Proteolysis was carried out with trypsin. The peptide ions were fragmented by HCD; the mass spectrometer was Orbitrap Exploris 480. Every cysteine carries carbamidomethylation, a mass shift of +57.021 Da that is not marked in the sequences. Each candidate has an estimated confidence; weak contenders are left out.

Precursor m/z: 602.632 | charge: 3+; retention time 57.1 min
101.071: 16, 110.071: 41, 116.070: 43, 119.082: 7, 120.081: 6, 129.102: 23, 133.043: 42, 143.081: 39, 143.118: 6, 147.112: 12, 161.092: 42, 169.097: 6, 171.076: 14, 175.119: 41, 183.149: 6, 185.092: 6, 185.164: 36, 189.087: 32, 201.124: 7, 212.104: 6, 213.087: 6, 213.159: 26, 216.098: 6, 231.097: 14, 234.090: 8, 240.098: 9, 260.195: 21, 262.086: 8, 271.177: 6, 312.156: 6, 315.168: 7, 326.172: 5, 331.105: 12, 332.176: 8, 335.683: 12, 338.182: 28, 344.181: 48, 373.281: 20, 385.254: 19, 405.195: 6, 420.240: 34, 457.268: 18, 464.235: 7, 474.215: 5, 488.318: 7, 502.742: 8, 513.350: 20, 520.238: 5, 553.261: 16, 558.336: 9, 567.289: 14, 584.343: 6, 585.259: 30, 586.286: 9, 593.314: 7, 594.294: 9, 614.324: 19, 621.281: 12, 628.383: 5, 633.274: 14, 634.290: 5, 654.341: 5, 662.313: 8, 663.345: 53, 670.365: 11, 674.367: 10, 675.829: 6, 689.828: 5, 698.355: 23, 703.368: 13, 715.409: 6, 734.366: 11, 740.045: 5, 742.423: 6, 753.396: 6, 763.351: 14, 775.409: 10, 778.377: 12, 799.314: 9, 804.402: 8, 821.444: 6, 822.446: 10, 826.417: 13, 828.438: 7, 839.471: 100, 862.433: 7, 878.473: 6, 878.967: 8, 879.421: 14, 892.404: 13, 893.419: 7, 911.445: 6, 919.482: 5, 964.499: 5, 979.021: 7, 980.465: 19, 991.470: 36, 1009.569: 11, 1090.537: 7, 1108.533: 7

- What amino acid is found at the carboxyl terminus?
  R = arginine.

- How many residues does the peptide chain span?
  Residue count: 15.

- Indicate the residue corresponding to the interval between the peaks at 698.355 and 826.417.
  Spacing 128.062 -> glutamine (Q), residue mass 128.059.

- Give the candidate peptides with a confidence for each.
  ERGQNIQTTDPIDYR
Confidence: 99%

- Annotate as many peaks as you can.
  * 175.119 = y1
* 338.182 = y2
* 663.345 = y5
* 332.176 = y5²⁺
* 778.377 = y6
* 879.421 = y7
* 980.465 = y8
* 1108.533 = y9
* 698.355 = b6
* 826.417 = b7
* 464.235 = b8²⁺
* 405.195 = b7-NH3²⁺
* 670.365 = a6
* 101.071 = Q immonium
Probable co-eluting peptide: STCTSINHVVCHGIPNDKPLR (4+), giving b2 189.087, y3 385.254, y4 513.350, y6 742.423, y7 839.471